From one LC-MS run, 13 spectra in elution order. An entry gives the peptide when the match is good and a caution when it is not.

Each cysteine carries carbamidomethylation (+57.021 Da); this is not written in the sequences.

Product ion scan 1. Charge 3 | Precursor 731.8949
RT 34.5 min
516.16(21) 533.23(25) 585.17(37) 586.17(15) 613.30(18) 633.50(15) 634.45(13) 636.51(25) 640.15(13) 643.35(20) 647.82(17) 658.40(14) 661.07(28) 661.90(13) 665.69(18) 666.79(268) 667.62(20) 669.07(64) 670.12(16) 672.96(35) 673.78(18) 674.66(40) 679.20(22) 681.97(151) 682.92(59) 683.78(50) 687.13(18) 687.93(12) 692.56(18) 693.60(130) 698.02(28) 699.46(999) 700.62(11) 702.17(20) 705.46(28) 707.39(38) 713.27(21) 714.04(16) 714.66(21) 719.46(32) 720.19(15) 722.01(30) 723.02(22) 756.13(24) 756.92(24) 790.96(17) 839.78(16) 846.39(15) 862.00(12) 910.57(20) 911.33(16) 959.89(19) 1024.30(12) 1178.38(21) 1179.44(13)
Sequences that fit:
- DREDS[Phospho]PERCS[Phospho]DS[Phospho]DEEK 98%
Calculated mass: 2192.6644 Da; Bond coverage: 2 of 15; Observed mass: 2192.663 Da
Explained peaks:
  693.60 y15+++
  533.23 b8++
  707.39 y11-H3PO4++
  585.17 b5-H3PO4
  705.46 b11-H3PO4++
  699.46 precursor-H3PO4+++
  586.17 b5-H3PO4 iso1

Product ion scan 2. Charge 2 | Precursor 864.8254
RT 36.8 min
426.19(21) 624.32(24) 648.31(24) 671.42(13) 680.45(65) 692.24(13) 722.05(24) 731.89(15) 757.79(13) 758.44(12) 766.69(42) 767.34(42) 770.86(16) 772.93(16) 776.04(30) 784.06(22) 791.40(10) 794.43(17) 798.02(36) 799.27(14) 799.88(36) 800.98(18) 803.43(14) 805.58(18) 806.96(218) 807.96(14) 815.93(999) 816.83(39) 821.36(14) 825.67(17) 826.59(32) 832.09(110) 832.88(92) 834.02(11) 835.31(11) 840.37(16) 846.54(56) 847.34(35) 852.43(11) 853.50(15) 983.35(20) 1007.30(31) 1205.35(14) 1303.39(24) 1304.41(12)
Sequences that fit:
- PAAADS[Phospho]EGEEEEDTAK 90%
Calculated mass: 1727.6411 Da; Bond coverage: 2 of 15; Observed mass: 1727.636 Da
Explained peaks:
  1007.30 y9
  1303.39 y11
  426.19 b5
  722.05 b7
  1205.35 y11-H3PO4
  767.34 y15-H3PO4++
  624.32 b7-H3PO4
  815.93 precursor-H3PO4++
  1304.41 y11 iso1

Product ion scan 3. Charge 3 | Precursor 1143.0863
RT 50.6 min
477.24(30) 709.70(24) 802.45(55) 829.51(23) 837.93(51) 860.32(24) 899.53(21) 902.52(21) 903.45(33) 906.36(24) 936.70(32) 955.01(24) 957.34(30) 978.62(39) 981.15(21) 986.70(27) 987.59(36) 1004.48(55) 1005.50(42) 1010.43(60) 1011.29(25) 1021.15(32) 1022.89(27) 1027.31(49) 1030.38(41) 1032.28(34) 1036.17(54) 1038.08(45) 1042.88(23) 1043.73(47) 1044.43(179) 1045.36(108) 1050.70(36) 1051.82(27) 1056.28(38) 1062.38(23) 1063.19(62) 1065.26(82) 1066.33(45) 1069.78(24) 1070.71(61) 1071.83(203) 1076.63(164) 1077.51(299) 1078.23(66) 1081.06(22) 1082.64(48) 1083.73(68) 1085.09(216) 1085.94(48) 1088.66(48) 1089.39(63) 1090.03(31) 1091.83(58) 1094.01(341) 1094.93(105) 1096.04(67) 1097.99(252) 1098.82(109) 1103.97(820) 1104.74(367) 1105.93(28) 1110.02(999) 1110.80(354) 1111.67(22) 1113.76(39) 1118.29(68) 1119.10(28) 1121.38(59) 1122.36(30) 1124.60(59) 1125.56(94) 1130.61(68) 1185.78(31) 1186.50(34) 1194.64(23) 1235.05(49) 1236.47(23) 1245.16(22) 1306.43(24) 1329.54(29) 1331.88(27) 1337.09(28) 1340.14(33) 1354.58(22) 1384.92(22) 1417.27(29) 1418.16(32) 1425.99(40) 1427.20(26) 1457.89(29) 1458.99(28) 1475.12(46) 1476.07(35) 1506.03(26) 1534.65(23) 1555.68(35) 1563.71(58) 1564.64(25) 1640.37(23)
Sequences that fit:
- TPTPLM[Oxidation]ANDS[Phospho]TETS[Phospho]EAGEEEEDHEGDSENK picked at isotope +2 40%
- TPTPLM[Oxidation]ANDSTET[Phospho]S[Phospho]EAGEEEEDHEGDSENK picked at isotope +2 20%
- TPTPLM[Oxidation]ANDST[Phospho]ETS[Phospho]EAGEEEEDHEGDSENK picked at isotope +2 15%
- TPTPLM[Oxidation]ANDS[Phospho]TET[Phospho]SEAGEEEEDHEGDSENK picked at isotope +2 10%
The site of the modification is ambiguous.
Observed mass: 3426.237 Da (M+2 peak)
Explained peaks for the first candidate:
  477.24 y4
  1030.38 y9
  1235.05 y21++
  1076.63 y28+++
  957.34 b9
  1354.58 b12
  1085.09 b20-H3PO4++
  1340.14 b24-H3PO4++
  1425.99 b26-H3PO4++
  1110.02 precursor-H3PO4+++

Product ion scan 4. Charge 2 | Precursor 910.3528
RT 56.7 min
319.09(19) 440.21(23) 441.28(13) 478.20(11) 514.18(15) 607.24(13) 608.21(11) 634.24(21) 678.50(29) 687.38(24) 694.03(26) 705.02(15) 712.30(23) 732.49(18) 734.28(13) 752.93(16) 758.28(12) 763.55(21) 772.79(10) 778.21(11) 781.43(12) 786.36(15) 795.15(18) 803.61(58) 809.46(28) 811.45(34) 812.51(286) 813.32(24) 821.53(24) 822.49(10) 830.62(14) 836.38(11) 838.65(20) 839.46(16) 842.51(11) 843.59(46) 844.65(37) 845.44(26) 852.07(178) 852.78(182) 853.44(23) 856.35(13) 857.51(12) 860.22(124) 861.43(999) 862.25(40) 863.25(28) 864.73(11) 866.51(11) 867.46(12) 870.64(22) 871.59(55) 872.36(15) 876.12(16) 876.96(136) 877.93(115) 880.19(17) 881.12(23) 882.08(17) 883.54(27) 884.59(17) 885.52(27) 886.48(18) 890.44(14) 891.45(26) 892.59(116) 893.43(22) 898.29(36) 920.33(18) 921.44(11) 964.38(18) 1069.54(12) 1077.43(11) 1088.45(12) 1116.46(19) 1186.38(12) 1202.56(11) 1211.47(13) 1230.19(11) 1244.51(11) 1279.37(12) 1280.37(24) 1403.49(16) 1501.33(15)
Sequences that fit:
- S[Phospho]RT[Phospho]AS[Phospho]LTSAASIDGSR 80%
- other 20%
Observed mass: 1818.691 Da
Explained peaks:
  634.24 y6
  687.38 y7-H2O
  478.20 b4-H3PO4
  758.28 b6-H3PO4
  1088.45 b10-H3PO4
  861.43 precursor-H3PO4++

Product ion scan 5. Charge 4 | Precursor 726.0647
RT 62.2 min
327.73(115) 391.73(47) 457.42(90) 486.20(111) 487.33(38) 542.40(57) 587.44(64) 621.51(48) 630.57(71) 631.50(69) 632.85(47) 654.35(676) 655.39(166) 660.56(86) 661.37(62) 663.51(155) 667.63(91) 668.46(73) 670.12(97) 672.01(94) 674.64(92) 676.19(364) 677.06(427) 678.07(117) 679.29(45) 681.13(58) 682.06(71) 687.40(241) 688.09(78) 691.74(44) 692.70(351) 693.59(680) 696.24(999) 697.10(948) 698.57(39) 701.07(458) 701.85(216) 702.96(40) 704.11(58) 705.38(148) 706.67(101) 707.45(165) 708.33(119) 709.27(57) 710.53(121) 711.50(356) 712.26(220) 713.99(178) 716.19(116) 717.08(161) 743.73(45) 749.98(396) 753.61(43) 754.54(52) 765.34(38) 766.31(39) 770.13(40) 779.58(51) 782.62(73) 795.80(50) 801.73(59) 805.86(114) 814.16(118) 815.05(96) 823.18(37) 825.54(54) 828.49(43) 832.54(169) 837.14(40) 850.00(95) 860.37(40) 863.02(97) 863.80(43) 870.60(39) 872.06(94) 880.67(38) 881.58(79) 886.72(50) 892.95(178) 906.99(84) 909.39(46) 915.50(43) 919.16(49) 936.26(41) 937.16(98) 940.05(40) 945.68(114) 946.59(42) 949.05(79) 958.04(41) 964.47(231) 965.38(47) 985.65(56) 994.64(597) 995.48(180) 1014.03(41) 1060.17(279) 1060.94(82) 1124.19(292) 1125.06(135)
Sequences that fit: no peptide assigned
Observed mass: 2900.230 Da

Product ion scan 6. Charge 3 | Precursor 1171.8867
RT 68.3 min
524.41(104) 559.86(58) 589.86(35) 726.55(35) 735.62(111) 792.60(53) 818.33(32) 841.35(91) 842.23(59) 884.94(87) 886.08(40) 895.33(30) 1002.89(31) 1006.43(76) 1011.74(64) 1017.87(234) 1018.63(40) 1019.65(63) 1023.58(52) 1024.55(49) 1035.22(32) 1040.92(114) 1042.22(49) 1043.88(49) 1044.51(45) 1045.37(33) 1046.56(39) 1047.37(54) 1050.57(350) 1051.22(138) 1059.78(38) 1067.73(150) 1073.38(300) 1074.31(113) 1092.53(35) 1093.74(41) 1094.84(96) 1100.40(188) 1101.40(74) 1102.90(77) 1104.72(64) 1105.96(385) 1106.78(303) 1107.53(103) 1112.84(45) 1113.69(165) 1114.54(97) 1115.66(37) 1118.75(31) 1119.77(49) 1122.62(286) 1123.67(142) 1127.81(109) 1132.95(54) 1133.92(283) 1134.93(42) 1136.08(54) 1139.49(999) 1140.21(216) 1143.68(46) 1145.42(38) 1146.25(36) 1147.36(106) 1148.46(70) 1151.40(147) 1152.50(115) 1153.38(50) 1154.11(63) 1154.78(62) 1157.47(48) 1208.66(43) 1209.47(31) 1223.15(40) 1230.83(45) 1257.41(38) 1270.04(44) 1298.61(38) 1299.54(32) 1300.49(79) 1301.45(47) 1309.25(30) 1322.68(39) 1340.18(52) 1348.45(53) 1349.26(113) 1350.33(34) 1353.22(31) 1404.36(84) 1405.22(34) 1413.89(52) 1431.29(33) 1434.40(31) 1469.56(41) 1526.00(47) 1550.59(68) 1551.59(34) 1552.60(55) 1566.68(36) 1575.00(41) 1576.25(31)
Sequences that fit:
- T[Phospho]PSPPEEPSPLPS[Phospho]PTASPN[Deamidated]HTLAPASPAPVRPR 80%
- other 20%
Observed mass: 3512.638 Da
Explained peaks:
  792.60 y7
  524.41 y10++
  1118.75 y11
  841.35 y16++
  884.94 y17++
  1019.65 y20++
  1151.40 y22++
  1050.57 y30+++
  818.33 b7
  1404.36 y27-H2O++
  1017.87 y29+++ or y30-H3PO4+++
  1139.49 precursor-H3PO4+++

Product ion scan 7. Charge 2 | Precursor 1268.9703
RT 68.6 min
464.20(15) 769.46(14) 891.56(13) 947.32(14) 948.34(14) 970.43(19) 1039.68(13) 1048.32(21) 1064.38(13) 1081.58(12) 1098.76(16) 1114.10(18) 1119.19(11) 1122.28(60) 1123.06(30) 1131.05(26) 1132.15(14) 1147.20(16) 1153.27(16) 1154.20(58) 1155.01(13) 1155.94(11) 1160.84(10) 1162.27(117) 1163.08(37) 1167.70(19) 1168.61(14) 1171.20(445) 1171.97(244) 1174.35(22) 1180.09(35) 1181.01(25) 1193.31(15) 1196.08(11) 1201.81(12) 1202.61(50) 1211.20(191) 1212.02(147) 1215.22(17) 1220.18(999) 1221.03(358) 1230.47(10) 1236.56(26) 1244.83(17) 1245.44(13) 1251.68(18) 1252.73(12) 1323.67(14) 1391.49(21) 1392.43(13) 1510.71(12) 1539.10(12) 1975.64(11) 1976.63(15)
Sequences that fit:
- IAELEEERS[Phospho]QGS[Phospho]TSNS[Phospho]DWMK 40%
- IAELEEERS[Phospho]QGS[Phospho]TS[Phospho]NSDWMK 40%
- IAELEEERS[Phospho]QGS[Phospho]T[Phospho]SNSDWMK 5%
- other 15%
The site of the modification is ambiguous.
Observed mass: 2535.926 Da
Explained peaks for the first candidate:
  1048.32 y8
  1174.35 y10-H3PO4
  1391.49 b12-H3PO4
  1975.64 b17-H3PO4
  1220.18 precursor-H3PO4++
  1392.43 b12-H3PO4 iso1
  1976.63 b17-H3PO4 iso1

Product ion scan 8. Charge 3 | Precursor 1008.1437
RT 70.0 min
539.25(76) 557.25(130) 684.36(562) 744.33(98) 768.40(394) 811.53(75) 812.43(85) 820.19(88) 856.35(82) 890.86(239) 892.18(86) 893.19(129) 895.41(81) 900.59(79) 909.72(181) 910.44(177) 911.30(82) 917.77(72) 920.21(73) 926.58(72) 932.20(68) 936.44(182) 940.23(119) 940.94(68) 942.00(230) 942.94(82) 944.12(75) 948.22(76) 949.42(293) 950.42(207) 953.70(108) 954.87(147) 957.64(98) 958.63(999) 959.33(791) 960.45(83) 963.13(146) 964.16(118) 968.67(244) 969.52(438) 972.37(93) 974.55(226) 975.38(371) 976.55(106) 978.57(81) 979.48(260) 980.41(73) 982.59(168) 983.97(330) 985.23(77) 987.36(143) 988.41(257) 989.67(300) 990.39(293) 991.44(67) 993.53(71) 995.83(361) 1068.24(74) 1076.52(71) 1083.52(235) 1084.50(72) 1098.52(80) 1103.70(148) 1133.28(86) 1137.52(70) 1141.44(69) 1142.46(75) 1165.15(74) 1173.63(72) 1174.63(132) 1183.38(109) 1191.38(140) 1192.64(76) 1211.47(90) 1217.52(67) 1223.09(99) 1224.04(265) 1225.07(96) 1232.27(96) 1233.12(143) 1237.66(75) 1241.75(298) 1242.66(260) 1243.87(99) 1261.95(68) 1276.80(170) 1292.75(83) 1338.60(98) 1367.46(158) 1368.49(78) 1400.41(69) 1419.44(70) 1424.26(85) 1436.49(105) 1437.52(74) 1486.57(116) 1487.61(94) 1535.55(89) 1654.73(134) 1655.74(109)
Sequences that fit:
- LLTPNPGYGTQVGTSPAPTT[Phospho]PTEEEDLR picked at isotope +1 55%
- LLTPNPGYGTQVGTSPAPT[Phospho]TPTEEEDLR picked at isotope +1 20%
- other 25%
The site of the modification is ambiguous.
Observed mass: 3021.409 Da (M+1 peak)
Explained peaks for the first candidate:
  988.41 y8
  1367.46 y11
  684.36 y11++
  1535.55 y13
  768.40 y13++
  890.86 y16++
  1083.52 y20++
  1165.15 y21++
  539.25 b5
  856.35 b8
  1142.46 b11
  1241.75 b12
  1486.57 b15
  1654.73 b17
  1424.26 b27++
  895.41 b9-H2O
  968.67 b20-H3PO4++
  975.38 precursor-H3PO4+++
  1242.66 b12 iso1
  1368.49 y11 iso1
  1487.61 b15 iso1
  1655.74 b17 iso1

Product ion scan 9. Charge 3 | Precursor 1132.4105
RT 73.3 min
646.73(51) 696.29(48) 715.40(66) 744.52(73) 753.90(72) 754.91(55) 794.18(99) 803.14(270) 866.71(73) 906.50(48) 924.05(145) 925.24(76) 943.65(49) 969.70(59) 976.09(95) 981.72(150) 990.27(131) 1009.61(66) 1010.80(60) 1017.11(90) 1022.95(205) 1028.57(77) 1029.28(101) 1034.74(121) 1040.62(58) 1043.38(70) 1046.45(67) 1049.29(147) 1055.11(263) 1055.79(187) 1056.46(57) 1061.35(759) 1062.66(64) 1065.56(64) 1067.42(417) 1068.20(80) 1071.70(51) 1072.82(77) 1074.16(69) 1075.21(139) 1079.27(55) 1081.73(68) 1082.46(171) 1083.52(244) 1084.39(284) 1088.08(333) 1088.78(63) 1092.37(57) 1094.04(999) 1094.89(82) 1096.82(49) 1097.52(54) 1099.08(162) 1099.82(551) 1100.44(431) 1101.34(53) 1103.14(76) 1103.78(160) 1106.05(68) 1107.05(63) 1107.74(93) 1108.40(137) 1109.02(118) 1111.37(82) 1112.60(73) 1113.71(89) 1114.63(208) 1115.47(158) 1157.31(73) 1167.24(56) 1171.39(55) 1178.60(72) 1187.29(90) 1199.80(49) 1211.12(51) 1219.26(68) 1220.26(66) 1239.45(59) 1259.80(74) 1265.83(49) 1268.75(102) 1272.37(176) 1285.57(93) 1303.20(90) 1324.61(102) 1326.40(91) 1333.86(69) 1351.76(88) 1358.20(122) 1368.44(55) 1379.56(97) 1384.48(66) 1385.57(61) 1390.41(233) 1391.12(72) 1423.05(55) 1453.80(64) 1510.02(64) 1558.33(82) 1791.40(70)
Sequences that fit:
- EEDGS[Phospho]FDYS[Phospho]DEDNKPLQGS[Phospho]QTS[Phospho]LDGTIK 30%
- EEDGS[Phospho]FDYS[Phospho]DEDNKPLQGSQT[Phospho]S[Phospho]LDGTIK 15%
- EEDGS[Phospho]FDYS[Phospho]DEDNKPLQGS[Phospho]QTSLDGT[Phospho]IK 10%
- EEDGS[Phospho]FDYS[Phospho]DEDNKPLQGS[Phospho]QT[Phospho]SLDGTIK 10%
- other 35%
The site of the modification is ambiguous.
Observed mass: 3394.210 Da
Explained peaks for the first candidate:
  803.14 y14++
  924.05 y16++
  981.72 y17++
  1103.78 y19++
  1187.29 y20++
  1268.75 y21++
  1791.40 b14
  1065.56 b17++
  1094.04 b18++
  715.40 y7-H3PO4
  1111.37 y10-H3PO4
  753.90 y14-H3PO4++
  1092.37 b9-H3PO4
  1326.40 b22-H3PO4++ or y22++
  1099.82 precursor-H3PO4+++

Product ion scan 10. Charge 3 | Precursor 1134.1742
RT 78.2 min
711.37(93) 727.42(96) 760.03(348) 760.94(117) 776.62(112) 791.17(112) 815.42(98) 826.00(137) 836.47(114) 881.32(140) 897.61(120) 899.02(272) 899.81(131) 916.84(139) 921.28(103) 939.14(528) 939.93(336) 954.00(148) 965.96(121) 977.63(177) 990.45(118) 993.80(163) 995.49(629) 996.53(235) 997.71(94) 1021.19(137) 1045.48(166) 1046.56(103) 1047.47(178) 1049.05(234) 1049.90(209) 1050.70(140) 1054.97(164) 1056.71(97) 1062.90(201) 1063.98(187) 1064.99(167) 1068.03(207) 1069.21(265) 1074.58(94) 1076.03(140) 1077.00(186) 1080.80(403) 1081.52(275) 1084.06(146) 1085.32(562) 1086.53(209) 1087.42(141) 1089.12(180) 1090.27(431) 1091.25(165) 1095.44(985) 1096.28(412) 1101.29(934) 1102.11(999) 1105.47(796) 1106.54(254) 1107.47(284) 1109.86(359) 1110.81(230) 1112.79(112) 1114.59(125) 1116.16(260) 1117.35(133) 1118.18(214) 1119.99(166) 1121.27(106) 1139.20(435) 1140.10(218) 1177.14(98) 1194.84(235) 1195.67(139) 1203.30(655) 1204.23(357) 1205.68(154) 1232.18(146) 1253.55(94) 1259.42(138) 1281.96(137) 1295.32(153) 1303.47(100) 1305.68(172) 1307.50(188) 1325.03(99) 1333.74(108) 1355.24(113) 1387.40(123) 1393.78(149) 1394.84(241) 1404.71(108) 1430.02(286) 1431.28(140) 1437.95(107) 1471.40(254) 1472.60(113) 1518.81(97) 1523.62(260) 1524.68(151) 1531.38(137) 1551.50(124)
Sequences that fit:
- ELLEEGPQVQPSSEPEVS[Phospho]STQEDLFDQSSK picked at isotope +1 40%
- ELLEEGPQVQPSSEPEVSS[Phospho]TQEDLFDQSSK picked at isotope +1 20%
- ELLEEGPQVQPSS[Phospho]EPEVSSTQEDLFDQSSK picked at isotope +1 10%
- ELLEEGPQVQPSSEPEVSSTQEDLFDQS[Phospho]SK picked at isotope +1 5%
- other 25%
The site of the modification is ambiguous.
Observed mass: 3399.501 Da (M+1 peak)
Explained peaks for the first candidate:
  711.37 y6
  1551.50 y13
  939.14 y16++
  1139.20 y20++
  1203.30 y21++
  1393.78 y25++
  995.49 b9
  1523.62 b14
  1105.47 b10-H2O
  1090.27 y19++ or y20-H3PO4++
  1307.50 b12 or y23-H2O++
  1101.29 precursor-H3PO4+++
  996.53 b9 iso1
  1106.54 b10-H2O iso1
  1524.68 b14 iso1

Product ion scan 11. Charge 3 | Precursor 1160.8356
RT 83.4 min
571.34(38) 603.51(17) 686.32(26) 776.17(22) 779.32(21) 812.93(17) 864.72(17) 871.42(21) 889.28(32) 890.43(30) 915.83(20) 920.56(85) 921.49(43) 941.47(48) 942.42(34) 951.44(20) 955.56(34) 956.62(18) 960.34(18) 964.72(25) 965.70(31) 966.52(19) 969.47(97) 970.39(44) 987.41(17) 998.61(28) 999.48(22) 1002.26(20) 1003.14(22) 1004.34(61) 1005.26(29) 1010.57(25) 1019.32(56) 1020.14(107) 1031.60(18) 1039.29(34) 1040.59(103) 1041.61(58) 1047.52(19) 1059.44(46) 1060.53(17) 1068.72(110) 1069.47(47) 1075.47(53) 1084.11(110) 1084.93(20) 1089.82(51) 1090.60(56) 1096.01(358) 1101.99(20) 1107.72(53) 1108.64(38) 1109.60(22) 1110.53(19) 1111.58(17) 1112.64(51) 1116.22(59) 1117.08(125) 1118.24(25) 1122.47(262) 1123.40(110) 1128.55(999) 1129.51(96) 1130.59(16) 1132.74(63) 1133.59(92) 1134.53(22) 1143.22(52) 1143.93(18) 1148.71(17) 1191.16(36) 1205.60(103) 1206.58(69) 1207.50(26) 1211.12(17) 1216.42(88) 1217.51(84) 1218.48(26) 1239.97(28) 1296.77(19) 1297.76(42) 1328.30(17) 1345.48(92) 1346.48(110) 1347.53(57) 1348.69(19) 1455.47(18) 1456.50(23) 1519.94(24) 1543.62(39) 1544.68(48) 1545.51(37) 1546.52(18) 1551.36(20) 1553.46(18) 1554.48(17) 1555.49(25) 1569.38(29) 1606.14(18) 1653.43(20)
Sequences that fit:
- RDTSSNDINGGVEPTPS[Phospho]TVST[Phospho]PS[Phospho]PSADLLGLR 25%
- RDTSSNDINGGVEPTPST[Phospho]VST[Phospho]PS[Phospho]PSADLLGLR 15%
- RDTSSNDINGGVEPTPS[Phospho]TVS[Phospho]TPS[Phospho]PSADLLGLR 15%
- RDTSSNDINGGVEPTPSTVS[Phospho]T[Phospho]PS[Phospho]PSADLLGLR 10%
- other 35%
The site of the modification is ambiguous.
Observed mass: 3479.485 Da
Explained peaks for the first candidate:
  571.34 y5
  686.32 y6
  941.47 y9
  1205.60 y11
  969.47 y17++
  1020.14 y18++
  1068.72 y19++
  776.17 b7
  889.28 b8
  1216.42 b12
  1345.48 b13
  1543.62 b15
  1004.34 b19++
  1010.57 y10-H3PO4
  1456.50 y13-NH3
  1019.32 y19-H3PO4++
  1084.11 y20-H3PO4++
  955.56 b19-H3PO4++
  920.56 y17-H3PO4++ or y16++
  1128.55 precursor-H3PO4+++
  942.42 y9 iso1
  1206.58 y11 iso1
  1217.51 b12 iso1

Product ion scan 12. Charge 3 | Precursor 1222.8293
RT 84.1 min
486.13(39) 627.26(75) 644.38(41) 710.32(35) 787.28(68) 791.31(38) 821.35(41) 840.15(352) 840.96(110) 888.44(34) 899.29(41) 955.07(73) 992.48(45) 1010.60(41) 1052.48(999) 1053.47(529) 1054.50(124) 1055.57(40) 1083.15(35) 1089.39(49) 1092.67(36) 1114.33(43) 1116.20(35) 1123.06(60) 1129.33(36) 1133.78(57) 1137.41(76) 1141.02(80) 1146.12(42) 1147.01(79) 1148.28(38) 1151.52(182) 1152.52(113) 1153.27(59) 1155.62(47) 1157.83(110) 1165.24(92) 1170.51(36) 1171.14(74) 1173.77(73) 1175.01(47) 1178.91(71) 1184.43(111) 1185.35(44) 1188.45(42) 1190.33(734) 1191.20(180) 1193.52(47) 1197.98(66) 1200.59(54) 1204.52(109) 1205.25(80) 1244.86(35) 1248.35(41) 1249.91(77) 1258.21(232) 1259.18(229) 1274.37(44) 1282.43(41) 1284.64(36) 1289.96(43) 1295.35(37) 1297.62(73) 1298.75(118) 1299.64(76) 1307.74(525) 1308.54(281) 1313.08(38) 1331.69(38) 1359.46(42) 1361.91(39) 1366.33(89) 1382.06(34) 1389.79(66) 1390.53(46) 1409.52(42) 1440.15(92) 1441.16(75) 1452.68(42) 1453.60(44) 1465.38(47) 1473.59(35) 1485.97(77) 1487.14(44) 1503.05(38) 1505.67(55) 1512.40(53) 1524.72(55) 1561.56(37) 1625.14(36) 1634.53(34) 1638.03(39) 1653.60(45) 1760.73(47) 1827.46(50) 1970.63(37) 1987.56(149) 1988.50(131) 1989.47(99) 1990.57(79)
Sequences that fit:
- TDPACLETGQDSEDDS[Phospho]GEPEDWVPDPVDADPVK picked at isotope +1 65%
- TDPACLETGQDS[Phospho]EDDSGEPEDWVPDPVDADPVK picked at isotope +1 30%
The site of the modification is ambiguous.
Observed mass: 3665.466 Da (M+1 peak)
Explained peaks for the first candidate:
  644.38 y6
  1052.48 y10
  1151.52 y11
  1452.68 y13
  1440.15 y26++
  787.28 b7
  888.44 b8
  1188.45 b11
  1634.53 b15
  1987.56 b18
  1165.24 b21++
  1307.74 b23++
  627.26 y6-NH3
  1147.01 y21-H3PO4++
  840.15 y8 or y15++
  1190.33 precursor-H3PO4+++
  1053.47 y10 iso1
  1152.52 y11 iso1
  1988.50 b18 iso1

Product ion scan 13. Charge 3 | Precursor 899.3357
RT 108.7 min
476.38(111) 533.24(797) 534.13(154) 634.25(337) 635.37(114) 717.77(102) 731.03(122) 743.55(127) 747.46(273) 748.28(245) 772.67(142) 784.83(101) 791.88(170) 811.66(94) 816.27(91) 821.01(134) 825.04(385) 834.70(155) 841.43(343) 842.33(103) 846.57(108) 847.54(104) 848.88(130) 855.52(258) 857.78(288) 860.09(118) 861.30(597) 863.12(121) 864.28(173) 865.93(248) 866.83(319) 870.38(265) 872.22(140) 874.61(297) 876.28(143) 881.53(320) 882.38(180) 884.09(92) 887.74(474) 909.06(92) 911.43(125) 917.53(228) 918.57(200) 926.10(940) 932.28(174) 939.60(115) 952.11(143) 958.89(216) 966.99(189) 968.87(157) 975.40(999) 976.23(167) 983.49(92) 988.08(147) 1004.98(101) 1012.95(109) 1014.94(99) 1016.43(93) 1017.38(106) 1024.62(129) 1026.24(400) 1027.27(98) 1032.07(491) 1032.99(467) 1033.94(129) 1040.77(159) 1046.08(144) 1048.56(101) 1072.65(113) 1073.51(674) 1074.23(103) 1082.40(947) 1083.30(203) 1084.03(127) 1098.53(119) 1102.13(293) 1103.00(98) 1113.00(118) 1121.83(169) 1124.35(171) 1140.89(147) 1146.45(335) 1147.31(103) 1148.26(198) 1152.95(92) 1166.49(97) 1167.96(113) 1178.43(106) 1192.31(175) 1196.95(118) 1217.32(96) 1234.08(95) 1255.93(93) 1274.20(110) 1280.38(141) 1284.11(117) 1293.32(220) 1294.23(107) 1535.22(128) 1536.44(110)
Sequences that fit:
- YVEDT[Phospho]DGS[Phospho]S[Phospho]PEDLMAVLTGAEEK 55%
- Y[Phospho]VEDTDGS[Phospho]S[Phospho]PEDLMAVLTGAEEK 25%
- other 20%
The site of the modification is ambiguous.
Observed mass: 2694.985 Da
Explained peaks for the first candidate:
  476.38 y4
  533.24 y5
  634.25 y6
  747.46 y7
  846.57 y8
  917.53 y9
  1048.56 y10
  1004.98 y18++
  1152.95 y20++
  825.04 b13++
  926.10 b15++
  975.40 b16++
  1032.07 b17++
  1082.40 b18++
  1146.45 b20++
  841.43 b14-H3PO4++
  881.53 b14-H2O++
  1073.51 b18-H2O++
  866.83 precursor-H3PO4+++
  534.13 y5 iso1
  635.37 y6 iso1

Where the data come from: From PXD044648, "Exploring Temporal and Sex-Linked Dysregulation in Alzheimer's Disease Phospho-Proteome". The sample was prepared from Mus musculus. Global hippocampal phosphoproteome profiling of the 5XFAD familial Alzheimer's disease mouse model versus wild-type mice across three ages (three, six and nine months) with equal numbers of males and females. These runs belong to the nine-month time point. The sample: material: hippocampus; time: 9 months of age; extract: TiO2-enriched phosphopeptides. Proteolysis was carried out with trypsin. Note that the data were acquired on LTQ Orbitrap Elite with CID fragmentation. Fragment masses are of low resolution, good to about 0.5 m/z.